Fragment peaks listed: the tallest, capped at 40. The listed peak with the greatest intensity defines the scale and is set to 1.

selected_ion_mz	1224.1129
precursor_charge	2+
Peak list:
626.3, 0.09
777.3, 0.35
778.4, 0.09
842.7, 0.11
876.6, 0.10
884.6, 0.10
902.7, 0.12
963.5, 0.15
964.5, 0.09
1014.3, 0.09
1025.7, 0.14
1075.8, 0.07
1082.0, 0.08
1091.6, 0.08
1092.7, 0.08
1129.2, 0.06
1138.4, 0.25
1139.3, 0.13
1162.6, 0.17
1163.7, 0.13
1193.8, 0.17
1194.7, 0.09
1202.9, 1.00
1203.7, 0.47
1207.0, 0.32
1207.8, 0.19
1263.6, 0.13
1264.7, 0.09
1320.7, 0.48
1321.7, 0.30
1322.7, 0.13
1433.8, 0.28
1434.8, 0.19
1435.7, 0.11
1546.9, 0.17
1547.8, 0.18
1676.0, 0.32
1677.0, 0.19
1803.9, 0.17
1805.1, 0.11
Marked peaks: 777.3 = y7, 876.6 = y8, 963.5 = y9, 1091.6 = y10, 1162.6 = y11, 1263.6 = y12, 1320.7 = y13, 1433.8 = y14, 1546.9 = y15, 1676.0 = y16, 1803.9 = y17, 902.7 = y17++, 1138.4 = y22++, 1129.2 = y22-H2O++, 626.3 = b6-H2O, 884.6 = b8-NH3, 778.4 = y7 isotope, 964.5 = y9 isotope, 1163.7 = y11 isotope, 1264.7 = y12 isotope, 1321.7 = y13 isotope, 1434.8 = y14 isotope, 1547.8 = y15 isotope, 1677.0 = y16 isotope, 1805.1 = y17 isotope
Best match: (carb)-ELSGTIKEILGTAQSVGC(cam)NVDGR (confidence 85%)
Theoretical neutral mass: 2446.2122 Da | Explained intensity: 58% | Bonds covered: 12 of 22 | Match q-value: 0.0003 | Order not shown by the fragments: L2-I6, G17-R23

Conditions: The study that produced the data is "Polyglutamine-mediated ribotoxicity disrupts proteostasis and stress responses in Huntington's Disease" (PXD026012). Organisms in this study: Homo sapiens and Mus musculus. The study asks how polyglutamine-expanded huntingtin disrupts translation, leading to ribosome pausing, collisions and eIF5A depletion in Huntington's disease models. Proteomics was done on isolated polysomes, including RNase-digested polysomes, and on detergent-resistant aggregate fractions from HD mouse brain and cultured cells. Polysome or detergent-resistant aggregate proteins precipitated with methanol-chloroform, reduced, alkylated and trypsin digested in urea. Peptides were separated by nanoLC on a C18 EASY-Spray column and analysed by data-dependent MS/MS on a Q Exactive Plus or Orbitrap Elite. Conditions of this sample: method: CID, ion trap MS/MS peak list (MaxQuant). Peptides were produced with trypsin as the protease. MS2 resolution: low (0.5 m/z tolerance).